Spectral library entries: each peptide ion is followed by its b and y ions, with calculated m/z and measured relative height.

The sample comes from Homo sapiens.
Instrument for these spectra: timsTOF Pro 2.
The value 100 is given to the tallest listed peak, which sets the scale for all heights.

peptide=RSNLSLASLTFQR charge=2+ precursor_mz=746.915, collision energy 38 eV
450.246 32 y3+
471.267 48 b4+
551.294 32 y4+
671.383 32 b6+
742.421 97 b7+
751.410 32 y6+
822.447 68 y7+
942.537 94 b9+
1022.563 39 y9+
1043.584 100 b10+
1135.647 77 y10+
1190.653 32 b11+
1249.690 71 y11+
1318.711 77 b12+
1336.722 71 y12+

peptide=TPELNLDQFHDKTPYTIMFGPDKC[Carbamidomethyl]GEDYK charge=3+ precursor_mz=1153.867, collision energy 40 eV
310.176 88 y2+
1111.472 88 y9+
1168.494 100 y10+
1315.562 69 y11+
1575.713 57 b27++

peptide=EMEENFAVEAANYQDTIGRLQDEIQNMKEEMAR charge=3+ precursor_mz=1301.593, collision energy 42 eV
390.133 40 b3+
506.239 50 y4+
689.826 52 y11++
780.287 37 b6+
851.324 60 b7+
1081.538 85 y18++
1150.472 22 b10+
1341.634 38 y22++
1477.193 38 y25++
1526.727 100 y26++
1562.245 18 y27++

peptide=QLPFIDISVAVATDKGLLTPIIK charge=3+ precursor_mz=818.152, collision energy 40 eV
339.203 37 b3+
470.334 34 y4+
491.837 100 y9++
571.381 32 y5+
599.355 57 b5+
720.445 90 y14++
769.979 74 y15++
797.549 66 y7+
813.495 31 y16++
827.466 16 b7+
854.571 49 y8+
870.037 93 y17++
927.551 74 y18++
982.666 35 y9+
1097.693 15 y10+
1106.154 72 y21++
1269.778 65 y12+
1355.757 15 b13+
1368.846 53 y13+

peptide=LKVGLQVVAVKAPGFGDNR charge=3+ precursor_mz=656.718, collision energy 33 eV
242.186 23 b2+
289.162 58 y2+
341.255 23 b3+
381.680 43 y7++
398.276 10 b4+
417.199 18 y8++
481.246 39 y9++
566.299 23 y11++
568.382 10 b11++
603.900 41 b12++
608.279 11 y5+
615.833 100 y12++
652.427 50 b13++
665.300 50 y6+
680.937 22 b14++
729.397 42 y14++
762.353 66 y7+
814.449 23 y16++
833.390 22 y8+
863.984 59 y17++
908.593 36 b9+
961.485 32 y9+
1007.661 9 b10+
1060.553 11 y10+
1131.591 21 y11+
1230.659 22 y12+
1329.727 21 y13+

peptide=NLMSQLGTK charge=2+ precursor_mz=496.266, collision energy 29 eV
228.134 25 b2+
248.160 8 y2+
305.182 34 y3+
418.266 49 y4+
546.325 34 y5+
633.357 100 y6+
764.397 82 y7+
877.481 26 y8+

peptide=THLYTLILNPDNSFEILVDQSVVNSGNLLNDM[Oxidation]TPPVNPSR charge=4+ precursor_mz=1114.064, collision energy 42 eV
359.204 66 y3+
383.714 46 y7++
473.247 100 y4+
507.755 62 y9++
515.261 37 b4+
565.269 18 y10++
572.315 56 y5+
622.290 40 y11++
641.346 28 b11++
669.368 56 y6+
729.393 52 b6+
766.421 80 y7+
842.477 46 b7+
864.423 55 y16++
879.938 57 b15++
921.444 44 y17++
936.481 29 b16++
955.561 48 b8+
970.978 27 y18++
993.023 29 b17++
1020.513 13 y19++
1042.557 62 b18++
1064.029 13 y20++
1069.604 24 b9+
1207.616 12 b21++
1235.106 12 y23++
1243.574 54 y11+
1291.648 13 y24++
1363.705 12 b24++
1407.221 12 b25++
1529.761 30 y28++